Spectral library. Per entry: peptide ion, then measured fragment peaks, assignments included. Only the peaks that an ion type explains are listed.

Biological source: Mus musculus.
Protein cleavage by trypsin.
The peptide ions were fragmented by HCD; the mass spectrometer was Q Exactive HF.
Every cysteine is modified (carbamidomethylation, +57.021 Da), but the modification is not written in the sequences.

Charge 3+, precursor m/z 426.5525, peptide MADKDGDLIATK
129.10   100 [y1-H2O], 319.20   43 [y3], 147.11   42 [y1], 130.09   37 [y1-NH3], 248.16   35 [y2],
832.44   26 [y8], 432.28   16 [y4], 175.09   15 [a2], 230.15   13 [y2-H2O], 717.42   11 [y7],
401.17   11 [int(DGDL)], 288.08   10 [int(DGD)], 545.37   10 [y5], 301.19   8 [y3-H2O], 116.07   7 [y2-NH3 2+],
430.19   7 [int(ADKD)], 733.28   6 [b7], 480.77   6 [y9 2+]
Confidence: 0.99

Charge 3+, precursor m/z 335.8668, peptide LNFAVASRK
129.10   100 [y1-H2O], 120.08   45 [imm F], 147.11   32 [y1], 130.09   24 [y1-NH3], 461.28   20 [y4],
560.35   14 [y5], 631.39   13 [y6], 503.29   6 [prec 2+], 390.25   5 [y3], 228.13   5 [b2],
333.16   3 [int(NFA)], 211.11   3 [b2-NH3], 444.26   2 [y4-NH3], 315.18   2 [int(ASR)], 373.22   2 [y3-NH3]
Confidence: 0.99

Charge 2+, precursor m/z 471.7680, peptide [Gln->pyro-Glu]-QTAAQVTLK
129.10   100 [y1-H2O], 147.11   77 [y1], 130.09   54 [y1-NH3], 361.24   27 [y3], 260.20   20 [y2],
460.31   18 [y4], 659.41   16 [y6], 571.34   15 [y5-NH3], 588.37   14 [y5], 355.16   12 [b4],
242.19   12 [y2-H2O], 213.09   11 [b2], 266.11   11 [b3-H2O], 195.08   11 [b2-H2O], 284.12   9 [b3],
185.09   9 [a2]
Confidence: 0.99

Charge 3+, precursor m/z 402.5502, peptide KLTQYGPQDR
136.08   100 [imm Y], 175.12   78 [y1], 515.26   41 [y4], 572.28   23 [y5], 418.20   21 [y3],
158.09   17 [y1-NH3], 454.27   15 [b4-NH3], 471.29   10 [b4], 230.11   10 [int(TQ)], 258.13   9 [y4 2+],
290.15   9 [y2], 226.12   7 [int(PQ)], 242.19   7 [b2], 197.13   6 [int(LT-H2O)], 112.09   5 [imm R-NH3],
498.23   4 [y4-NH3], 735.34   4 [y6], 273.12   4 [y2-NH3], 386.20   3 [b7-NH3 2+], 215.14   3 [int(LT)],
249.62   3 [y4-NH3 2+], 343.23   3 [b3]
Confidence: 0.99

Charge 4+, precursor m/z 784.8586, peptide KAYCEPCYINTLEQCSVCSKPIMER
136.08   100 [imm Y], 645.34   58 [y5], 1020.50   37 [y8], 175.12   31 [y1], 909.36   30 [b7],
1072.42   26 [b8], 652.28   20 [b5], 860.46   17 [y7], 1206.60   17 [y10], 1366.62   14 [y11],
133.04   14 [imm C(cam)], 435.20   12 [y3], 216.10   12 [int(NT)], 1119.57   12 [y9], 240.10   11 [int(EQ-H2O)],
258.09   10 [int(PC)], 773.43   8 [y6], 421.15   7 [int(PCY)], 200.14   7 [b2], 868.91   7 [y14 2+],
198.09   6 [int(NT-H2O)], 363.20   6 [b3], 258.11   6 [int(EQ)], 304.16   6 [y2], 1044.43   6 [a8],
243.13   6 [int(LE)], 1494.69   6 [y12], 248.07   6 [int(CS)], 1624.72   5 [b13-H2O]
Confidence: 0.99